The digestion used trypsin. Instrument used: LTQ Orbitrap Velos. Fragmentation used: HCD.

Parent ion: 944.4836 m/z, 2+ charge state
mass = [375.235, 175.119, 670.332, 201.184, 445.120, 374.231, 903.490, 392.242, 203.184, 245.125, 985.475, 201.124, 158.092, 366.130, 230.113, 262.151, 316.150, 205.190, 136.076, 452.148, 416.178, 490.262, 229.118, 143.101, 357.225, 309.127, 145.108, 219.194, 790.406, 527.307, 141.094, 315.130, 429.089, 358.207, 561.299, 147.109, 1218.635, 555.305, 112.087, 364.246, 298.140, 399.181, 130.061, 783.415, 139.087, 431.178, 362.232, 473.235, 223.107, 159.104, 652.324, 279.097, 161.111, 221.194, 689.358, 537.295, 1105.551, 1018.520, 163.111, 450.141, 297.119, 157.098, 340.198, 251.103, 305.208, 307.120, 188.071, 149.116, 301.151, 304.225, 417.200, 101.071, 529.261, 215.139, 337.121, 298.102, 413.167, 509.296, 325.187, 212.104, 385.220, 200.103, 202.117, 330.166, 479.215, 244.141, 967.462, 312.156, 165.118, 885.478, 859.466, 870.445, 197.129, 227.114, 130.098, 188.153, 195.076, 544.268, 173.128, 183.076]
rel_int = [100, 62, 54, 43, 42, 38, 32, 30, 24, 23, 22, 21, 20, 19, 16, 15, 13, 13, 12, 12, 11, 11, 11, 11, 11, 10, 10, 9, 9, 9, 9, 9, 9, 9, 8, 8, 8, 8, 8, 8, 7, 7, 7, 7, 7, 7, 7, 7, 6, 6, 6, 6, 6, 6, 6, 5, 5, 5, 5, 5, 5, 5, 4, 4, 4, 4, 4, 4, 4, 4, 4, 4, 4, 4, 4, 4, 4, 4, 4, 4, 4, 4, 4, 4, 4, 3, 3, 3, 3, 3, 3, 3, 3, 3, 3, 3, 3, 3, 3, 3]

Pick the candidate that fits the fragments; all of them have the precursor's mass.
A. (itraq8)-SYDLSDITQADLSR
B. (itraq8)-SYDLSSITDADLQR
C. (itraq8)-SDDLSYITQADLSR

A, i.e. (itraq8)-SYDLSDITQADLSR. Matches among the b and y ions: 17 for A, 9 for B and 10 for C.

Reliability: 99%
Ions assigned: 101.071 = Q immonium, 112.087 = R-NH3 immonium, 136.076 = Y immonium, 158.092 = y1-NH3, 173.128 = LS-CO internal, 175.119 = y1, 197.129 = IT-H2O internal, 200.103 = QA internal, 201.124 = LS internal, 202.117 = TQ-CO internal, 212.104 = TQ-H2O internal, 215.139 = IT internal, 229.118 = DL internal, 230.113 = TQ internal, 244.141 = y2-H2O, 245.125 = y2-NH3, 251.103 = YD-CO internal, 262.151 = y2, 279.097 = YD internal, 298.140 = DLS-H2O internal, 301.151 = TQA internal, 305.208 = tag ion, 312.156 = DIT-H2O internal, 315.130 = QAD internal, 316.150 = DLS internal, 330.166 = DIT internal, 357.225 = y3-H2O, 358.207 = y3-NH3, 364.246 = a1, 375.235 = y3, 392.242 = b1, 416.178 = TQAD internal, 417.200 = SDIT internal, 431.178 = DLSD internal, 473.235 = y4-NH3, 479.215 = YDLS internal, 490.262 = y4, 527.307 = a2, 537.295 = b2-H2O, 544.268 = y5-NH3, 555.305 = b2, 561.299 = y5, 652.324 = b3-H2O, 670.332 = b3, 689.358 = y6, 783.415 = b4, 790.406 = y7, 870.445 = b5, 885.478 = y8-H2O, 903.490 = y8, 967.462 = b6-H2O, 985.475 = b6, 1018.520 = y9, 1105.551 = y10, 1218.635 = y11